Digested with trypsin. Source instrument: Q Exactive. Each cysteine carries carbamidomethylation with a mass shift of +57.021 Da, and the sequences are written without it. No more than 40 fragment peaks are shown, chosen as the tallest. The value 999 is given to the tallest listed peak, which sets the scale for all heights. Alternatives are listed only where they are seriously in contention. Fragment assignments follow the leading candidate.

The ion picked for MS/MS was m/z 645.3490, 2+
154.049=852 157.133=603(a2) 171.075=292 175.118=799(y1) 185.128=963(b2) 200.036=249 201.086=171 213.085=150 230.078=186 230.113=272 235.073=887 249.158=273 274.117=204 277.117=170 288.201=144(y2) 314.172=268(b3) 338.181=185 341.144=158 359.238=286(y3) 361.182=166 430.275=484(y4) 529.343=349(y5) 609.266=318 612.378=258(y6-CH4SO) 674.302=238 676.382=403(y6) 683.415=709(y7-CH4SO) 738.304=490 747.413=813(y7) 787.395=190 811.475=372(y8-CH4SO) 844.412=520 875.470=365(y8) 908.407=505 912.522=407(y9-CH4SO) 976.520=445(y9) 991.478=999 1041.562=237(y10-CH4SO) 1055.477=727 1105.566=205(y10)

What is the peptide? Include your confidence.
1. LAETQAM(+15.99)VAALR [0.99]

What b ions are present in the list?
b2 and b3.

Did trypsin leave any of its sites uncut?
Zero missed sites.

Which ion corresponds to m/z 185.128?
m/z 185.128 is b2: the first 2 residues (LA), charge 1+.